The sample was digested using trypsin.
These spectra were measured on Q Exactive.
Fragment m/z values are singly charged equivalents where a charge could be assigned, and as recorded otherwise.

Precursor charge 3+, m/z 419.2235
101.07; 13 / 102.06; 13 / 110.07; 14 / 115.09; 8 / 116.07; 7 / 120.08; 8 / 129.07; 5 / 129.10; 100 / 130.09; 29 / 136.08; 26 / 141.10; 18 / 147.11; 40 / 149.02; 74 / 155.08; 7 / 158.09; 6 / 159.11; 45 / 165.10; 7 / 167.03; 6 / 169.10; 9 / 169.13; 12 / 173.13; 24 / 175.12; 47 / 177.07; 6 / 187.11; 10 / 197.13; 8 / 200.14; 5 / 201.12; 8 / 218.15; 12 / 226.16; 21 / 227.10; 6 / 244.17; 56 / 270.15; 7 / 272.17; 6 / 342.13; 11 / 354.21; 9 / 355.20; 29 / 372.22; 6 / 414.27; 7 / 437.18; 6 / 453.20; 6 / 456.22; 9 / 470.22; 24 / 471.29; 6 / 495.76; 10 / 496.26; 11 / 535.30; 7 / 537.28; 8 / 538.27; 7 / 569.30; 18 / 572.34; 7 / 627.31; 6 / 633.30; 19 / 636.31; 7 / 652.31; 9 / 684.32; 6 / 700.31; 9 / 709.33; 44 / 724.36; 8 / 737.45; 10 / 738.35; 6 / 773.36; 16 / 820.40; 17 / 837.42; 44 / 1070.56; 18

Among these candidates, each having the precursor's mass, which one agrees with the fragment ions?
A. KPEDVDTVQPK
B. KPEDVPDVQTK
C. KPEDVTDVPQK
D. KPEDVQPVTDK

A, i.e. KPEDVDTVQPK. b and y ions matched to peaks: 10 for A, 5 for B, 7 for C and 5 for D.

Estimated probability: 99%
Interpreted peaks:
m/z 129.10: y1-H2O
m/z 244.17: y2
m/z 147.11: y1
m/z 130.09: y1-NH3
m/z 355.20: b3
m/z 470.22: b4
m/z 226.16: b2
m/z 569.30: b5
m/z 101.07: immonium Q
m/z 102.06: immonium E
m/z 342.13: int. PED
m/z 354.21: y3-H2O
m/z 169.10: b3-H2O^2
m/z 572.34: y5
m/z 227.10: b4-NH3^2
m/z 453.20: b4-NH3
m/z 372.22: y3
m/z 684.32: b6
m/z 471.29: y4